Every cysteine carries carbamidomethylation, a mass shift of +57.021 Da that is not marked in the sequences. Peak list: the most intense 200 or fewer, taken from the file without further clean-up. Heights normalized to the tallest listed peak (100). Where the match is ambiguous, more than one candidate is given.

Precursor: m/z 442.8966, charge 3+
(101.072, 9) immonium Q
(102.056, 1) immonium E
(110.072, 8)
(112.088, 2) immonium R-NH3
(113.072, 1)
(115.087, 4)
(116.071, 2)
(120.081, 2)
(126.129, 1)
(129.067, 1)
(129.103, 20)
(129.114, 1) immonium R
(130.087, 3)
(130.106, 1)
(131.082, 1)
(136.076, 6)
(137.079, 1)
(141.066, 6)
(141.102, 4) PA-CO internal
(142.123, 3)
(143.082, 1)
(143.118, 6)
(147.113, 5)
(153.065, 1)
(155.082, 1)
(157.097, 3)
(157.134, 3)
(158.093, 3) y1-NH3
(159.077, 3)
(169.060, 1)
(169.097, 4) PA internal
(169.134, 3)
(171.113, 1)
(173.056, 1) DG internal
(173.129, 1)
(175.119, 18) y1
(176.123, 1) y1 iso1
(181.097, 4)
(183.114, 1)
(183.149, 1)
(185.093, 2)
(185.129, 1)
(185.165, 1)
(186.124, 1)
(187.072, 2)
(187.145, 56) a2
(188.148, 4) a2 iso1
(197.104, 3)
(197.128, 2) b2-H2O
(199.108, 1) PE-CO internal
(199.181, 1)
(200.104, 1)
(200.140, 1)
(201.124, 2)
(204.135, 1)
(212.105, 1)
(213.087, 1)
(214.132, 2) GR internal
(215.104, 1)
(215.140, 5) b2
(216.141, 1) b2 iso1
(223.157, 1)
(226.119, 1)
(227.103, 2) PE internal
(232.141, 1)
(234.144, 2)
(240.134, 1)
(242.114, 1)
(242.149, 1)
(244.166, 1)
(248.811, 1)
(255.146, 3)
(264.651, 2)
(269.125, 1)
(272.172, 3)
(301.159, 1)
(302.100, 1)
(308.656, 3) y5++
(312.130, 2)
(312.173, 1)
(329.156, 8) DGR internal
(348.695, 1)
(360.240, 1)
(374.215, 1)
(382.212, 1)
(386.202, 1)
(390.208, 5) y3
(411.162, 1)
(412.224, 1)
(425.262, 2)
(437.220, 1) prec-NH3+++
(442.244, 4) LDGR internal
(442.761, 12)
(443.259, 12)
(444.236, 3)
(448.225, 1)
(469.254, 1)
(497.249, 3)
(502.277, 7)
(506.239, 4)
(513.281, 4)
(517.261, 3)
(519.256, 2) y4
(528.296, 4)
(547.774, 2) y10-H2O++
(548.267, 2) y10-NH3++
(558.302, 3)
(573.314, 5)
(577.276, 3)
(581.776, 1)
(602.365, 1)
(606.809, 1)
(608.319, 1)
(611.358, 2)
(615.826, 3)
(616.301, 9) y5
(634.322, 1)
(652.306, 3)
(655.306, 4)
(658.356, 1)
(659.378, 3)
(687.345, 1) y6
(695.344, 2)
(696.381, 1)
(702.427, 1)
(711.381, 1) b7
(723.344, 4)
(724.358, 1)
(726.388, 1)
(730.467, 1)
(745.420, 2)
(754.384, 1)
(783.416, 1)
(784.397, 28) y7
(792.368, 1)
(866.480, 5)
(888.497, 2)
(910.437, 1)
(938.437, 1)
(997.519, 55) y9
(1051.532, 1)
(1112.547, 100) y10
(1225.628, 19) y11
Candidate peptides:
1. TLDGRPAPESQR [confident, 99%]
PTMs: none; Calculated mass: 1325.6688 Da; Precursor mass error: -0.6 ppm; Matched intensity: 58%; Backbone bonds with an ion: 9 of 11; Protein match: UBX domain-containing protein (BJF96_g6096, A0A2J8FST4)

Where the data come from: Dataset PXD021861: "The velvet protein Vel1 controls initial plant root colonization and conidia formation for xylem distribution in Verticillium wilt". The sample derives from Verticillium dahliae JR2. The sample: strain: JR2; material: mycelium; medium: potato dextrose medium; time: 72 h growth; extract: GFP-Trap affinity pull-down. The protease used was trypsin. Measured on Q Exactive HF. Fragment m/z values are singly charged equivalents where a charge could be assigned, and as recorded otherwise.